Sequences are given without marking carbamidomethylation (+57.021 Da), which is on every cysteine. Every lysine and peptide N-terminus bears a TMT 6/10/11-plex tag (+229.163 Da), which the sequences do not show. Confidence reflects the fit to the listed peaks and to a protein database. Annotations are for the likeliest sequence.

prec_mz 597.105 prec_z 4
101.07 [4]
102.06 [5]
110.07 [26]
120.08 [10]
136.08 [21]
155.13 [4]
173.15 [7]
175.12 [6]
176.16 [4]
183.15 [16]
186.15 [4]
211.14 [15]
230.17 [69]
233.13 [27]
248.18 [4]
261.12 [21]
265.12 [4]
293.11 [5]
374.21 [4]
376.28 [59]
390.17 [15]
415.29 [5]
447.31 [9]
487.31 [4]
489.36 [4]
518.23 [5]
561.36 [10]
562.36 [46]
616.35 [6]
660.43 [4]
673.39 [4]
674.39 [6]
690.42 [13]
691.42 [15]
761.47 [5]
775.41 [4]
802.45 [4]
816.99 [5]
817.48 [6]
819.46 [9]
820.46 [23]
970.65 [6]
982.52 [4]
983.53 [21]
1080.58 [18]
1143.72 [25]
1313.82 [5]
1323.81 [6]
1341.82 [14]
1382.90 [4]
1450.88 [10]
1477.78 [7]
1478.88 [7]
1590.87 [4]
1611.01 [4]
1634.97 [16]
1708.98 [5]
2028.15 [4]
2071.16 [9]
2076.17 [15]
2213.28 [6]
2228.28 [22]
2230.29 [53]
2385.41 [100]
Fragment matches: 376.28 is y1, 1382.90 is y5, 1611.01 is y7, 775.41 is b5, 2385.41 is parent, 102.06 is immonium E, 136.08 is immonium Y, 230.17 is intact tag
Suggested sequence: ESLSEVEEKYKK - very likely
Formula: C96[13C]16H185N19[15N]4O32
Theoretical neutral mass: 2384.3974 Da
Matched intensity: 30%
Backbone bonds with an ion: 3 of 11
From protein: Leucine-rich repeat flightless-interacting protein 2 (LRRFIP2, Q9Y608)
Position in protein: 370-381
Species: Homo sapiens

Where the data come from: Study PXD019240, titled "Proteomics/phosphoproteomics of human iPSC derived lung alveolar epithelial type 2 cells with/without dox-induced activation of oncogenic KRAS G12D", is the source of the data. Taxon: Homo sapiens. Sample conditions: strain: iPSC line with NKX2-1 GFP and SFTPC tdTomato reporters; material: iPSC-derived alveolar epithelial type 2 cells; genotype: doxycycline-inducible KRAS G12D in AAVS1; extract: whole proteome; tmt mix: doxycycline vs vehicle. Proteins were digested with trypsin. For these measurements the instrument was Q Exactive HF-X. Fragment peaks have been charge-reduced to 1+ wherever their charge could be determined.